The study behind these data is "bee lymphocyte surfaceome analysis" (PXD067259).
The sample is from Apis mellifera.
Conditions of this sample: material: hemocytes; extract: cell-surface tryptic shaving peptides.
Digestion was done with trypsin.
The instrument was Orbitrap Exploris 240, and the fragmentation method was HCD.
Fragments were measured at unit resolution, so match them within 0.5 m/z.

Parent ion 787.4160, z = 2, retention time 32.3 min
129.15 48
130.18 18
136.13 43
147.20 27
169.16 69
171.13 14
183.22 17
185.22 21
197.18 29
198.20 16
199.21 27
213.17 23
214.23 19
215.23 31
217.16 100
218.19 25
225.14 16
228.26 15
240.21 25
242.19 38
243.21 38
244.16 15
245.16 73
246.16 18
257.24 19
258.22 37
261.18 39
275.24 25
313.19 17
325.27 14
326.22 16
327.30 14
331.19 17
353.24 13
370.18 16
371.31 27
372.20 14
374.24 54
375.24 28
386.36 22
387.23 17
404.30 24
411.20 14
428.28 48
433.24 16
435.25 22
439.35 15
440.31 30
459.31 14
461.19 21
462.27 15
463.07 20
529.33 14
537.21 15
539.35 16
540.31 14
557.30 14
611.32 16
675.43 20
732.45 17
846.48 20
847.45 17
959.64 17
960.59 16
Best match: IMEIQLNGGTIEQK, probability 0.99
Elemental formula: C67H116N18O23S; Error: -0.4 ppm; Bond coverage: 9 of 13; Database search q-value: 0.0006; Protein match: 60S ribosomal protein L3 (LOC552445, A0A7M7TG21); Position in protein: 180-193; Species: Apis mellifera; Measured neutral mass: 1572.817 Da; Cleavage: one end was not made by the enzyme; Stretches of unproven order: I1-M2, I4-Q5, G9-I11
Ions assigned: [(129.15, "y1-H2O"), (147.20, "y1"), (217.16, "a2"), (245.16, "b2"), (257.24, "y2-H2O"), (258.22, "y2-NH3"), (275.24, "y2"), (374.24, "b3"), (404.30, "y3"), (459.31, "a4"), (675.43, "y6"), (732.45, "y7"), (846.48, "y8"), (959.64, "y9")]